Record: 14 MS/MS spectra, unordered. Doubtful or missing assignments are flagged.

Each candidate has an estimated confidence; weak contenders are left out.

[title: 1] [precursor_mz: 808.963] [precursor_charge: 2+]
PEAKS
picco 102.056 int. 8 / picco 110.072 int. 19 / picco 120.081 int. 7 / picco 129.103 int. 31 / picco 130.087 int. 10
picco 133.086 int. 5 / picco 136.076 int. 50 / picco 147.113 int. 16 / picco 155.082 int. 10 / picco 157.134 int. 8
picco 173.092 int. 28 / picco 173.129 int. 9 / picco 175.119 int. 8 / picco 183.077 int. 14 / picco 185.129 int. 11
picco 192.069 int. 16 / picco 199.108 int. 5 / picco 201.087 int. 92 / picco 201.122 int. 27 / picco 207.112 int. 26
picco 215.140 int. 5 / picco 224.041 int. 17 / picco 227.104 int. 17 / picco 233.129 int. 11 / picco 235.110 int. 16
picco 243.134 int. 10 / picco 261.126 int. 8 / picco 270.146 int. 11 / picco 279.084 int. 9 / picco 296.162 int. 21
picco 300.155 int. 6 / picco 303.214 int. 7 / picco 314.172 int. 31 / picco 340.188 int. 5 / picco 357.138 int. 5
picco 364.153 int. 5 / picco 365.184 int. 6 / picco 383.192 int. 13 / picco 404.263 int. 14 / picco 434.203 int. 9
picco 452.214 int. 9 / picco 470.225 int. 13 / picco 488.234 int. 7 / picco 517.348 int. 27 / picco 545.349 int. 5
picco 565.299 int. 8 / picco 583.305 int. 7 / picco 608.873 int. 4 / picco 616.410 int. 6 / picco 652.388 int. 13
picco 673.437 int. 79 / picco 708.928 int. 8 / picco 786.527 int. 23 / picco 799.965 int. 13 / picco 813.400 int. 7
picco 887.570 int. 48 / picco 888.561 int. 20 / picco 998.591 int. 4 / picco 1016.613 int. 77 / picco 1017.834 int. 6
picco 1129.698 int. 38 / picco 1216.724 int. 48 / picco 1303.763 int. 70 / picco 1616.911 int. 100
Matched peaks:
102.056 a1
129.103 y1-H2O
130.087 y1-NH3
147.113 y1
157.134 int AL-CO
173.092 a2
183.077 b2-H2O
185.129 int AL
201.087 b2
215.140 int TL
243.134 int LE
296.162 b3-H2O
303.214 y2
314.172 b3
383.192 b4-H2O
404.263 y3
470.225 b5-H2O
488.234 b5
517.348 y4
583.305 b6-H2O
608.873 y11^2
616.410 y5
652.388 y12^2
673.437 y6
708.928 y13^2
786.527 y7
799.965 precursor-H2O^2
813.400 b8-H2O
887.570 y8
998.591 y9-H2O
1016.613 y9
1129.698 y10
1216.724 y11
1303.763 y12
Putative peptide: EALSSLETLGVITRK
ID confidence: 0.99
Alternative assignments: -
Modifications: none
Bond coverage: 13 of 14
Protein: Uncharacterized HTH-type transcriptional regulator YcbG (ycbG, P42239)
Species: Bacillus subtilis
Stretches of unproven order: E1-A2

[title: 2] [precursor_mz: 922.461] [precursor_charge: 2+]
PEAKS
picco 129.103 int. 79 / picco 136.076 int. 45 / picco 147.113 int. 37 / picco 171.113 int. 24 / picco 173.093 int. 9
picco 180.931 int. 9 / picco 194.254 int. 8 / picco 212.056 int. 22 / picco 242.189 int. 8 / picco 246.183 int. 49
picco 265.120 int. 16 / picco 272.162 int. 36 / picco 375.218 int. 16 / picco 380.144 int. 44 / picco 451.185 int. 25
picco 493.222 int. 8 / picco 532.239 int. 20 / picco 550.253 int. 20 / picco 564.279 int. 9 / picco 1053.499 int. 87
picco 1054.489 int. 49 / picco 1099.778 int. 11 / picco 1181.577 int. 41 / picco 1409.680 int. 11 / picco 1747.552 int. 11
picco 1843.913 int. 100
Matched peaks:
129.103 y1-H2O
136.076 imm Y
147.113 y1
171.113 b2
173.093 int AT
242.189 int LK
246.183 y2
265.120 int TY
272.162 b3
375.218 y3
380.144 int TYD
451.185 int ATYD
532.239 b5-H2O
550.253 b5
1053.499 y9
1181.577 y10
1409.680 y12
1843.913 precursor
Putative peptide: VATYDLKPEMSAYEVK
ID confidence: 0.99
Alternative assignments: -
Modifications: none
Bond coverage: 9 of 15
Protein: 2,3-bisphosphoglycerate-independent phosphoglycerate mutase (gpmI, P39773)
Species: Bacillus subtilis
Stretches of unproven order: V1-A2, P8-Y13

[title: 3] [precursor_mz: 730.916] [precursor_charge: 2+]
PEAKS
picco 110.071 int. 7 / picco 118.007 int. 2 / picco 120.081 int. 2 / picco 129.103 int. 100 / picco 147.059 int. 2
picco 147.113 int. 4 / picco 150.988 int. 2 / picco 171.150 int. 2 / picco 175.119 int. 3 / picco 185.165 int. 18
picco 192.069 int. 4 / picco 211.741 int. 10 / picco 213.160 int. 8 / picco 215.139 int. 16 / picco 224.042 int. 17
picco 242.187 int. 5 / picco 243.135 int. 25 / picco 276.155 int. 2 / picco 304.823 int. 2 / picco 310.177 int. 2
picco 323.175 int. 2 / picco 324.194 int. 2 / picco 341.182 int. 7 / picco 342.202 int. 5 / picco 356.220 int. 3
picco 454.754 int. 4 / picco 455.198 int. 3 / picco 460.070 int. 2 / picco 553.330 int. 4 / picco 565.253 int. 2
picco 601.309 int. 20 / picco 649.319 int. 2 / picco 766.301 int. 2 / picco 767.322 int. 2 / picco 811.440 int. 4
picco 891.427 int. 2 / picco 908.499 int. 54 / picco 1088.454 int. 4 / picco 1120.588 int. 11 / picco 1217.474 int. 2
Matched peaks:
110.071 imm H
129.103 y1-H2O
147.113 y1
185.165 a2
213.160 b2
310.177 y2
341.182 int KPD
454.754 y8^2
553.330 b5
601.309 y5
811.440 y7
908.499 y8
1120.588 y10
Putative peptide: VIKPDPPIPGHYK
ID confidence: 0.99
Alternative assignments: -
Modifications: none
Bond coverage: 7 of 12
Protein: Dihydroneopterin aldolase (folB, P28823)
Species: Bacillus subtilis
Stretches of unproven order: V1-I2, P4-D5, P7-I8, P9-H11

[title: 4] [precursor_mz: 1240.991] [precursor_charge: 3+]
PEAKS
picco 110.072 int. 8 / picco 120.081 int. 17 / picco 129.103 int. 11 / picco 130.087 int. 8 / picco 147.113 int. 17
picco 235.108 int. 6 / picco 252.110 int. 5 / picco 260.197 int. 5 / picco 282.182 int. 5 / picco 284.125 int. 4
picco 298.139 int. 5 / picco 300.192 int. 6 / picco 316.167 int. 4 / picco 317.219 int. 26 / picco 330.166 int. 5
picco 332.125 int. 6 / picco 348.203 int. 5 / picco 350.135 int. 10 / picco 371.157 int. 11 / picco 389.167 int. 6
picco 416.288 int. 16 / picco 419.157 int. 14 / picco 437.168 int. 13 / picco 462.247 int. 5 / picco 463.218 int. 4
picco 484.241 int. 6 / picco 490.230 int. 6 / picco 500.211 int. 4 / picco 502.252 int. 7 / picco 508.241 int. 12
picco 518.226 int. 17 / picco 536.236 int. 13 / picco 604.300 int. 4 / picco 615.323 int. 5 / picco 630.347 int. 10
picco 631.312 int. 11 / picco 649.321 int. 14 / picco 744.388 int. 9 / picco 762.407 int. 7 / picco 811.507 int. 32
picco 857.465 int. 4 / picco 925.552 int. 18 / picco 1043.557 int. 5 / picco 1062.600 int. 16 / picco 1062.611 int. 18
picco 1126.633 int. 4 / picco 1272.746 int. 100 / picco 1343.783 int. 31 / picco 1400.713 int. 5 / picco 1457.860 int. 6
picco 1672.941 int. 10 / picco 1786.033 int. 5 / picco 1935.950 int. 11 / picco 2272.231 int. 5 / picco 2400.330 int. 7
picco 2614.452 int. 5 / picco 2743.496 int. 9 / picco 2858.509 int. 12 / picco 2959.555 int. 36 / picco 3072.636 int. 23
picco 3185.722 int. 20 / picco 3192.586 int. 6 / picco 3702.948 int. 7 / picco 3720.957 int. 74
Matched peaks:
110.072 imm H
120.081 imm F
129.103 y1-H2O
130.087 y1-NH3
147.113 y1
235.108 b2
252.110 int HN
260.197 y2
282.182 int LAP
300.192 y3-NH3
317.219 y3
330.166 int LTD
332.125 b3-H2O
348.203 int PLH
350.135 b3
389.167 int SDSV
416.288 y4
419.157 b4-H2O
437.168 b4
462.247 int PLHN
508.241 a5
518.226 b5-H2O
536.236 b5
631.312 b6-H2O
649.321 b6
744.388 b7-H2O
762.407 b7
811.507 y8
925.552 y9
1062.600 y10
1272.746 y12
1343.783 y13
1672.941 y16
1786.033 y17
1935.950 b17
2272.231 y21
2400.330 y22
2614.452 y24
2743.496 y25
2858.509 y26
2959.555 y27
3072.636 y28
3185.722 y29
3192.586 b29
3720.957 precursor
Putative peptide: FSDSVLLTDETIKEIEDISELAPLHNPANIVGIK
ID confidence: 0.99
Alternative assignments: -
Modifications: none
Bond coverage: 23 of 33
Protein: Acetate kinase (ackA, P37877)
Species: Bacillus subtilis
Stretches of unproven order: F1-S2, T11-I12, E14-D17, S19-L21, P23-L24, P27-N29

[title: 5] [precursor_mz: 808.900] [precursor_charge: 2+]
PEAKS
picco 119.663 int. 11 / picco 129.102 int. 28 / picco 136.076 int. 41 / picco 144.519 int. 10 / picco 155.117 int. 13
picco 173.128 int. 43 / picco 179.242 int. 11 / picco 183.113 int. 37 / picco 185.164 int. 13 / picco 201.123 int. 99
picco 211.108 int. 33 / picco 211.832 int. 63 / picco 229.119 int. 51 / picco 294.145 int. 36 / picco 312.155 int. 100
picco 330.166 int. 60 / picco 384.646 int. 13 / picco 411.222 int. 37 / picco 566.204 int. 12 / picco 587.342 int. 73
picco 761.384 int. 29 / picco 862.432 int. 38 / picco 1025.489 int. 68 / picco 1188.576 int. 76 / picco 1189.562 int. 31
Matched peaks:
129.102 y1-H2O
136.076 imm Y
201.123 a2
211.108 b2-H2O
229.119 b2
312.155 b3-H2O
330.166 b3
411.222 b4-H2O
587.342 y5
761.384 y6
862.432 y7
1025.489 y8
1188.576 y9
Putative peptide: EVTVYYTC[+71.0371]PLTEK
ID confidence: 0.90
Alternative assignments: -
Protein: Dynamin-like protein A (dynA, P54159)
Species: Bacillus subtilis

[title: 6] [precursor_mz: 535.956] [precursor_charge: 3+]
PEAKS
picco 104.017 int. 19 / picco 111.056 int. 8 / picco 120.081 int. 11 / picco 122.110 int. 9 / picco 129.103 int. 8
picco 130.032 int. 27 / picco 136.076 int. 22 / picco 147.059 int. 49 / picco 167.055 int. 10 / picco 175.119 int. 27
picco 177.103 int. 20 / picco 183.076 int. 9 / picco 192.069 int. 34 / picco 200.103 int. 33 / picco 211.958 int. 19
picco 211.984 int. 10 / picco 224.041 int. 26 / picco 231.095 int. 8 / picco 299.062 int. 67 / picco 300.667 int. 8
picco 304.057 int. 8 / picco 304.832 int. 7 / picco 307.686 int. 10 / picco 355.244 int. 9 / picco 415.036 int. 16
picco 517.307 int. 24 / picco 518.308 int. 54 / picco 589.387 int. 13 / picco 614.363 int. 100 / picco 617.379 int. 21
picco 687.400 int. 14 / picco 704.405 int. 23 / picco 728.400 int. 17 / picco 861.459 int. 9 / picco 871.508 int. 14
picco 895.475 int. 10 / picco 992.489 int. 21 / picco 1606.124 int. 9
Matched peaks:
136.076 imm Y
175.119 y1
307.686 y6^2
355.244 b3
517.307 y5
518.308 b4
614.363 y6
617.379 b5
704.405 b6
728.400 y7
992.489 b8
Putative peptide: RVVYVSC[+71.0371]NPGTLAR
ID confidence: 0.90
Alternative assignments: -
Protein: 23S rRNA (uracil-C(5))-methyltransferase RlmCD (rlmCD, O31503)
Species: Bacillus subtilis

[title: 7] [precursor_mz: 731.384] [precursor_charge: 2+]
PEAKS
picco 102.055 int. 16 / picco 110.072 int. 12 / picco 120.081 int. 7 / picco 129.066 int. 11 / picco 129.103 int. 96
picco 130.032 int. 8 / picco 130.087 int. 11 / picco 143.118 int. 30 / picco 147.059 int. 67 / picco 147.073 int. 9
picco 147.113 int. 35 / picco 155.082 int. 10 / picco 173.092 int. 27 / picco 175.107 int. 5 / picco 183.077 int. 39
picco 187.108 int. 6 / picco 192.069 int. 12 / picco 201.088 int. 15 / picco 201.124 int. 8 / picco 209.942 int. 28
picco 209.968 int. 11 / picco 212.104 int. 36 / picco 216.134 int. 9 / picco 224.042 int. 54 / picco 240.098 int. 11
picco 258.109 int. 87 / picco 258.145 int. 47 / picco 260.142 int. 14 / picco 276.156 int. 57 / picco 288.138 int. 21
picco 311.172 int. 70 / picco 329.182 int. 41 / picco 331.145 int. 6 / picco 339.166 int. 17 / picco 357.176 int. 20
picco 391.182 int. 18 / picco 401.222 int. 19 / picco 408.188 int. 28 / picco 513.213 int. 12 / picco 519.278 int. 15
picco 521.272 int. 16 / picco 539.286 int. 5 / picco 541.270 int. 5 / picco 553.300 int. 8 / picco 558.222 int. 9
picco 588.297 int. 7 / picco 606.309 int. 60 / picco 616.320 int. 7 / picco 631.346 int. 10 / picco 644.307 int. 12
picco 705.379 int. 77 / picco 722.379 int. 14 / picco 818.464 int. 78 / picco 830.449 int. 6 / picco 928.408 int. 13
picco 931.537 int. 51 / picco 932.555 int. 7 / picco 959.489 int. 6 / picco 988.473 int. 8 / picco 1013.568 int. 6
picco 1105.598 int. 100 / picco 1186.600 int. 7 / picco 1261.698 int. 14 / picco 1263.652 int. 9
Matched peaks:
102.055 a1
129.066 int AG
129.103 y1-H2O
130.087 y1-NH3
147.113 y1
173.092 a2
183.077 b2-H2O
187.108 int VS
201.088 b2
216.134 int SK
240.098 b3-H2O
258.109 b3
258.145 y2-H2O
260.142 int C[+71.0371]L-CO
276.156 y2
288.138 int C[+71.0371]L
329.182 a4
331.145 int GVC[+71.0371]
339.166 b4-H2O
357.176 b4
391.182 y3
401.222 y7-NH3^2
513.213 b5-H2O
519.278 y4
553.300 y9^2
588.297 y5-H2O
606.309 y5
631.346 y11^2
644.307 b6
705.379 y6
722.379 precursor-H2O^2
818.464 y7
1105.598 y9
Putative peptide: EAGVC[+71.0371]LIVSKDEK
ID confidence: 0.90
Alternative assignments: -
Protein: Homoserine O-acetyltransferase (metAA, P54167)
Species: Bacillus subtilis

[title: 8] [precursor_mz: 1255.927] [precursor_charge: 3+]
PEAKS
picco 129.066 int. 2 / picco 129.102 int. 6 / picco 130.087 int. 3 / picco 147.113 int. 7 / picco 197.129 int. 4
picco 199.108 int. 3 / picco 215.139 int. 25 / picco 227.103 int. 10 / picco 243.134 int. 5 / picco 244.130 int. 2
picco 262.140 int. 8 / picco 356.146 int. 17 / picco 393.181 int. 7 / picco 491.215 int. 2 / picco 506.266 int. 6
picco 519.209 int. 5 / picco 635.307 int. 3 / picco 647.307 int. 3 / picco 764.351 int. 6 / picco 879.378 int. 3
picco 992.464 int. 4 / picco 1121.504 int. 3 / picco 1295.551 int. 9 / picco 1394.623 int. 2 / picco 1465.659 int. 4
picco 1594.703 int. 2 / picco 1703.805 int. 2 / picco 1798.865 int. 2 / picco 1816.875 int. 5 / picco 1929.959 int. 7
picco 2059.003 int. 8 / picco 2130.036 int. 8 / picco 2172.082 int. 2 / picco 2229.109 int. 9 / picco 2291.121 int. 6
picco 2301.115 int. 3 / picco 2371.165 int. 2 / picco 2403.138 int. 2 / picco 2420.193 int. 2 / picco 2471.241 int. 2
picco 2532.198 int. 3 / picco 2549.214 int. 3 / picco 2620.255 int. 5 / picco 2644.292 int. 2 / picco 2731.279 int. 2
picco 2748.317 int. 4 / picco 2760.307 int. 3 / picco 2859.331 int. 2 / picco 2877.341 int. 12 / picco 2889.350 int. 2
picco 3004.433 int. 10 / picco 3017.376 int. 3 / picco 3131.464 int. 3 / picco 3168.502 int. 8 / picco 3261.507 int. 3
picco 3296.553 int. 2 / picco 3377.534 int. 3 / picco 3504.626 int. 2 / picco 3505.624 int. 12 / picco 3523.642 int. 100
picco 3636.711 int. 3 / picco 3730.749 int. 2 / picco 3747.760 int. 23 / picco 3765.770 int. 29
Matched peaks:
129.102 y1-H2O
130.087 y1-NH3
147.113 y1
199.108 int PE-CO
215.139 a2
227.103 int PE
243.134 b2
244.130 y2-H2O
262.140 y2
356.146 int PEE
393.181 y3
506.266 y4
519.209 int PEEY
635.307 y5
647.307 int PEEYK
764.351 y6
879.378 y7
992.464 y8
1121.504 y9
1295.551 y10
1394.623 y11
1465.659 y12
1594.703 y13
2059.003 b17
2172.082 b18
2291.121 y19
2301.115 b19
2403.138 y20-NH3
2420.193 y20
2471.241 b21
2532.198 y21-NH3
2549.214 y21
2620.255 y22
2731.279 y23-NH3
2748.317 y23
2859.331 y24-H2O
2877.341 y24
3131.464 b26
3168.502 y26
3504.626 b29
3505.624 y29-H2O
3523.642 y29
3636.711 y30
3765.770 precursor
Putative peptide: EIPEEYKEQAEELRNSLIEAVC[+71.0371]ELDEELMDK
ID confidence: 0.90
Alternative assignments: -
Protein: Elongation factor G (fusA, P80868)
Species: Bacillus subtilis

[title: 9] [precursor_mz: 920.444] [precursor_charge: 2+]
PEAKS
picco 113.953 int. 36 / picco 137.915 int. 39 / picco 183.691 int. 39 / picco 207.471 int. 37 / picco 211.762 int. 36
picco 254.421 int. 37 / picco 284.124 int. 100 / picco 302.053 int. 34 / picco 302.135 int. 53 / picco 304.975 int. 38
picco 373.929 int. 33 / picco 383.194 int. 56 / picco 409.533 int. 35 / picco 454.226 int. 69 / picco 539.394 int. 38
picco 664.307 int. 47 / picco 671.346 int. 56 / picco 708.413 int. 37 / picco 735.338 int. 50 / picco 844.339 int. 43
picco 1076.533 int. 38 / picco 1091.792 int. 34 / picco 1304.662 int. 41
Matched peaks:
284.124 b3-H2O
302.135 b3
383.194 b4-H2O
454.226 b5-H2O
664.307 y8
671.346 y9-CH4SO
735.338 y9
1076.533 y12
Putative peptide: AETVAYEDLLAGGGM(ox)AGAK
ID confidence: 0.60
Alternative assignments: -

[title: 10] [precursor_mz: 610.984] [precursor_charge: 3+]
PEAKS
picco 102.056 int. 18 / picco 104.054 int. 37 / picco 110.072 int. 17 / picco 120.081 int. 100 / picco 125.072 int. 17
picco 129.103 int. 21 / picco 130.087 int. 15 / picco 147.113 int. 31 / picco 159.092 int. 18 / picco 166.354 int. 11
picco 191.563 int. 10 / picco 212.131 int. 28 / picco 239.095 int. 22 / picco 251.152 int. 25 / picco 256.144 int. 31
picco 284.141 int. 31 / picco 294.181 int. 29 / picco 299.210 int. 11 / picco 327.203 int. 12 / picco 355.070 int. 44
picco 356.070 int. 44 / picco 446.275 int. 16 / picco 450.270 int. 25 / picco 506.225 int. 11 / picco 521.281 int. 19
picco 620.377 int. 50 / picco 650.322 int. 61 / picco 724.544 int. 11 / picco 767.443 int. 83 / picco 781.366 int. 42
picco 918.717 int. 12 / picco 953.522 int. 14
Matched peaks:
102.056 imm E
104.054 imm M
110.072 imm H
120.081 imm F
129.103 y1-H2O
130.087 y1-NH3
147.113 y1
159.092 imm W
251.152 b2
256.144 int PW-CO
284.141 int PW
294.181 y2
327.203 int GLGV
450.270 y4
521.281 b5
620.377 y6
650.322 b6
767.443 y7
781.366 b7
953.522 y8
Putative peptide: LHNGVEMPWFGLGVFK
ID confidence: 0.99
Alternative assignments: -
Modifications: none
Bond coverage: 10 of 15
Protein: Glyoxal reductase (yvgN, O32210)
Species: Bacillus subtilis
Stretches of unproven order: L1-H2, N3-V5, G11-L12, G13-V14

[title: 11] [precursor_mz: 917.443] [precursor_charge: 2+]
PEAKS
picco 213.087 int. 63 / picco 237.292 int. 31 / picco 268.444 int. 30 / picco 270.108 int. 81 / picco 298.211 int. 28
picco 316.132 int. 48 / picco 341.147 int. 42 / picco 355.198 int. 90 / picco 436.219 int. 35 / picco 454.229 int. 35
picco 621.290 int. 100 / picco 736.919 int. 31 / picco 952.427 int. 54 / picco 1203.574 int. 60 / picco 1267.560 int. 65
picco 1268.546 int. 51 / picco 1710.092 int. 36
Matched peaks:
270.108 int GPD
316.132 int PAM(ox)
341.147 int AGPD
436.219 b5-H2O
454.229 b5
621.290 y5
952.427 y8
1203.574 y11-CH4SO
1267.560 y11
Putative peptide: LAGPDIPAM(ox)PYAPTM(ox)EK
ID confidence: 0.90
Alternative assignments: -
Modifications: oxidation on M9 and oxidation on M15
Bond coverage: 4 of 16
Protein: 2-oxoisovalerate dehydrogenase subunit beta (bfmBAB, P37941)
Species: Bacillus subtilis
Stretches of unproven order: L1-D5, P7-M9, P10-A12, P13-K17

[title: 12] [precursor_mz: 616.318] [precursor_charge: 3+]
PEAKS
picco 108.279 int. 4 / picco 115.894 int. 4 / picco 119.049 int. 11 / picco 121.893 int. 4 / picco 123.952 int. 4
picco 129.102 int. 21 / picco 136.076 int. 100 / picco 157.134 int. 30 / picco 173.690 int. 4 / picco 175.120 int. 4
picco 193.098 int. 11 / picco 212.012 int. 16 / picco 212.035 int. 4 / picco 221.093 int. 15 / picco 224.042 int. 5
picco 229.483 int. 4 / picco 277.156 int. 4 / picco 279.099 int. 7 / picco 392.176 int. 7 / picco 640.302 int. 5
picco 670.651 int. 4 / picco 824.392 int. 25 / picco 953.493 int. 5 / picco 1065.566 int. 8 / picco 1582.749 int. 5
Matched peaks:
136.076 imm Y
175.120 y1
193.098 a2
221.093 b2
277.156 int YL
279.099 int DY
824.392 y6
1065.566 y8
Putative peptide: YGAVDYLIKPFEFER
ID confidence: 0.90
Alternative assignments: -
Modifications: none
Bond coverage: 4 of 14
Protein: Transcriptional regulatory protein MalR (malR, O05251)
Species: Bacillus subtilis
Stretches of unproven order: Y1-G2, A3-L7, I8-K9, P10-E14

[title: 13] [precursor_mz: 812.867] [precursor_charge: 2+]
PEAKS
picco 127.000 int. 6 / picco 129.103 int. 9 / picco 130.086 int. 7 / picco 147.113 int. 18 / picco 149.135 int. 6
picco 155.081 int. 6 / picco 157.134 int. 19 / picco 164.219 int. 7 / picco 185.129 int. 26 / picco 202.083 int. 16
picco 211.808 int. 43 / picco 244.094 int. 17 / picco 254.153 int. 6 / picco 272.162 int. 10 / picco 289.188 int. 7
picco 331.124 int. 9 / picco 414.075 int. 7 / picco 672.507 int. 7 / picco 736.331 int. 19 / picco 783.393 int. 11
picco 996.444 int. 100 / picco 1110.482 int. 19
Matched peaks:
129.103 y1-H2O
130.086 y1-NH3
147.113 y1
157.134 a2
185.129 b2
202.083 int SN
244.094 int NE
254.153 b3-H2O
272.162 b3
289.188 y3
331.124 int SNE
736.331 y7
996.444 y9
1110.482 y10
Putative peptide: LASNENPYGC[+71.0371]SEAAK
ID confidence: 0.90
Alternative assignments: -
Protein: Histidinol-phosphate aminotransferase (hisC, P17731)
Species: Bacillus subtilis

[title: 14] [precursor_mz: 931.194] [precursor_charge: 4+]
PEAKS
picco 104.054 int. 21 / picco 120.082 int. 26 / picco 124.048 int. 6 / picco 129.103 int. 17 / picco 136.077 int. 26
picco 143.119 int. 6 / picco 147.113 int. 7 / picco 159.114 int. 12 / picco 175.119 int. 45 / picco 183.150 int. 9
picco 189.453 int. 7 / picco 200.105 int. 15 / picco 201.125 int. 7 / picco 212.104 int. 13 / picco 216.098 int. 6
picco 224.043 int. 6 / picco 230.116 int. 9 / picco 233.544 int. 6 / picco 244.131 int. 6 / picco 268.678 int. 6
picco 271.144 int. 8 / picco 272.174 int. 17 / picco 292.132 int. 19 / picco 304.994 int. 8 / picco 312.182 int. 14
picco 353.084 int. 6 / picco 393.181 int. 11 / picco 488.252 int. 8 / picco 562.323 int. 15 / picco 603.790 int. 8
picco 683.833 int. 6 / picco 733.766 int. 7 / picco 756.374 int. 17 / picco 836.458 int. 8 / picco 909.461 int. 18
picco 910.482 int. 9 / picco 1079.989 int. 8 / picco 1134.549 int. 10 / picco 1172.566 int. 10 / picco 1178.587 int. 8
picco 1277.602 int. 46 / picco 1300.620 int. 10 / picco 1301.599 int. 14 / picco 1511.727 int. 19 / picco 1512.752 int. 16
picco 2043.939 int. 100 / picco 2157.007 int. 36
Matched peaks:
104.054 imm M
120.082 imm F
136.077 imm Y
175.119 y1
200.105 int AQ
212.104 b2-H2O
230.116 b2
244.131 int TAA
292.132 int QY
312.182 y2
393.181 b3
488.252 b4-H2O
562.323 y4
756.374 y12^2
1134.549 y19-NH3^2
1172.566 y9
1277.602 b12-H2O
1301.599 y10
1511.727 y12
2043.939 y17
2157.007 y18
Putative peptide: QTYIALGNMMTAAAQIGVDSC[+71.0371]PIEGFQYDHIHR
ID confidence: 0.90
Alternative assignments: -
Protein: Putative NAD(P)H nitroreductase YfkO (yfkO, O34475)
Species: Bacillus subtilis

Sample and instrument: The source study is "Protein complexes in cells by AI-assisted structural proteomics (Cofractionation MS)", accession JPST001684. The material is from Bacillus subtilis subsp. subtilis str. 168. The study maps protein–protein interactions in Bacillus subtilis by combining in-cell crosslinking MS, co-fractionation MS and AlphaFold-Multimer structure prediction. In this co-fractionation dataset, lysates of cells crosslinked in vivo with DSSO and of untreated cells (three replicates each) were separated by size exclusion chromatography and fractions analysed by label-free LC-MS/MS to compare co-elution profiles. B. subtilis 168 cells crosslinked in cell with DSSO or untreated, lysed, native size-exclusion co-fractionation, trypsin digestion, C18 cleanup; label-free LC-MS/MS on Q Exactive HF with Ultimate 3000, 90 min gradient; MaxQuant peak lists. The digest was prepared with trypsin.